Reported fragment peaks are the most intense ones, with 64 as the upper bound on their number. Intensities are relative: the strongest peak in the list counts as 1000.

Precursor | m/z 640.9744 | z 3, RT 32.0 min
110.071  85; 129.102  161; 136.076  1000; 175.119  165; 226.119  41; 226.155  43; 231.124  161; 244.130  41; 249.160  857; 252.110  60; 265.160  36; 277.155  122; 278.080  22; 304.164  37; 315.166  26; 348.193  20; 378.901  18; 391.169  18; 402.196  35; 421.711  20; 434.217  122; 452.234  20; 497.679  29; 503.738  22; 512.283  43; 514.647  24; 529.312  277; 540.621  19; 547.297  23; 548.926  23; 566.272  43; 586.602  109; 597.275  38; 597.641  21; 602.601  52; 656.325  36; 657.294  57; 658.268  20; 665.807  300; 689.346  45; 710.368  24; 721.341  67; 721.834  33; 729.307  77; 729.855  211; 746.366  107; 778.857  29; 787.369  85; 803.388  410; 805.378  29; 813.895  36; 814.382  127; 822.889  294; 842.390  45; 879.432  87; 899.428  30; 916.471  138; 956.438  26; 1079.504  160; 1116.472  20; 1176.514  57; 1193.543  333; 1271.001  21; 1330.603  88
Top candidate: YIADKHNM(+31.99)LGGC(+57.02)PKER
Certainty: 90%
Modifications: dioxidation on M8 and carbamidomethylation on C12
Calculated monoisotopic mass: 1919.8982 Da
Intensity explained: 82%
Bond coverage: 14 of 15
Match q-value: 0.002
From protein: Glutathione S-transferase class-mu 26 kDa isozyme (P08515)
Organism: Schistosoma japonicum
Measured neutral mass: 1919.901 Da
Fragment ions:
m/z 136.076: Imm-Y
m/z 249.160: a2
m/z 803.388: y7
m/z 1193.543: y10
m/z 665.807: y11 2+
m/z 822.889: y14 2+
m/z 529.312: y4
m/z 729.855: y12 2+
m/z 175.119: y1
m/z 1079.504: y9
m/z 916.471: y8
m/z 814.382: y14-NH3 2+
m/z 277.155: b2
m/z 746.366: y6
m/z 1330.603: y11
m/z 879.432: y15 2+
m/z 787.369: y13 2+
m/z 110.071: Imm-H
m/z 721.341: y12-NH3 2+
m/z 252.110: int. HN
m/z 1176.514: y10-NH3
m/z 657.294: y11-NH3 2+
m/z 689.346: y5
m/z 226.155: int. PK
m/z 512.283: y4-NH3
m/z 244.130: int. DK
m/z 597.275: y10 2+
m/z 304.164: y2
m/z 265.160: y4 2+
m/z 402.196: y7 2+
m/z 778.857: y13-NH3 2+
m/z 315.166: int. ADK
m/z 710.368: b6-H2O
m/z 548.926: y14 3+
m/z 278.080: int. NM(+31.99)
m/z 348.193: b3
m/z 421.711: b7 2+
m/z 391.169: int. NM(+31.99)L

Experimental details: Taxon: Homo sapiens. Sample conditions: strain: HEK293T; material: cells; genotype: HA-AKT1 overexpression; time: 48 h post transfection; extract: HA immunoprecipitation, AKT1 gel band. enzyme=trypsin. The mass spectrometer used was Orbitrap Fusion Lumos, with HCD as the fragmentation method.